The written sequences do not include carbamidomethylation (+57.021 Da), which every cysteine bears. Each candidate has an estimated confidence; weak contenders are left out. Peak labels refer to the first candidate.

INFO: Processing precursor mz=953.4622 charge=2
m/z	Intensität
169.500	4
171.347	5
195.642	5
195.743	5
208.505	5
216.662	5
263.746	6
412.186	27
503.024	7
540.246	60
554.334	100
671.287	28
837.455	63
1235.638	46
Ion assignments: 554.334 y6 | 837.455 y9 | 1235.638 y13 | 412.186 b4 | 540.246 b5 | 671.287 b6
Top hit: [-17.0265]-QTAQQMPSVDPGEPPVGGK (prob. 90%)
Molecular formula: C81H128N22O29S; Monoisotopic mass: 1904.8938 Da; Mass error: +8.4 ppm; Explained intensity: 88%; Bond coverage: 5 of 18; Organism: Homo sapiens; Precursor neutral mass: 1904.910 Da

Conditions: In terms of species, the sample is from Homo sapiens. Proteins were subjected to digestion with trypsin. Fragmentation mode: HCD.